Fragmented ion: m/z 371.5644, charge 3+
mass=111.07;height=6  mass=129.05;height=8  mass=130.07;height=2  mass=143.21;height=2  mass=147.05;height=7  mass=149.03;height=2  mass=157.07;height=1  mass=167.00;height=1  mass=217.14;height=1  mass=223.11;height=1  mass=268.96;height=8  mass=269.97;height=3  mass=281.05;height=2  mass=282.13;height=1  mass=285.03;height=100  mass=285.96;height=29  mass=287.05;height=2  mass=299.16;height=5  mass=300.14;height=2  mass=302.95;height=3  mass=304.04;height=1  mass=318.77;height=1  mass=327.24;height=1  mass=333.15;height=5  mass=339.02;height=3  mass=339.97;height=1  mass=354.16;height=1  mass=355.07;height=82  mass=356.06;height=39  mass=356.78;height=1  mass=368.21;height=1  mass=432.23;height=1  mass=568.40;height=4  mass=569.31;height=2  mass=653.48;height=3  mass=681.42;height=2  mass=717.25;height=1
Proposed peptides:
  ALRLNLVGEK (probable)
Mods: none; Theoretical neutral mass: 1111.6713 Da; Error: +0.0 ppm; Intensity explained: 38%; Backbone bonds with an ion: 4 of 9; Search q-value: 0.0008; Order not shown by the fragments: A1-N5, G8-E9
Peaks accounted for:
285.03	b5²⁺
129.05	y1-H2O
147.05	y1
333.15	y3
568.40	b5
569.31	b5 isotope
681.42	b6

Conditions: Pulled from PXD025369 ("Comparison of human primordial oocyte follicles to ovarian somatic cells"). The sample is from Homo sapiens. The sample: clinical group: ovarian surgery patients. The digest was prepared with trypsin. Acquisition details: instrument Orbitrap Eclipse, fragmentation HCD. Low-resolution MS/MS; allow 0.5 m/z on fragment masses.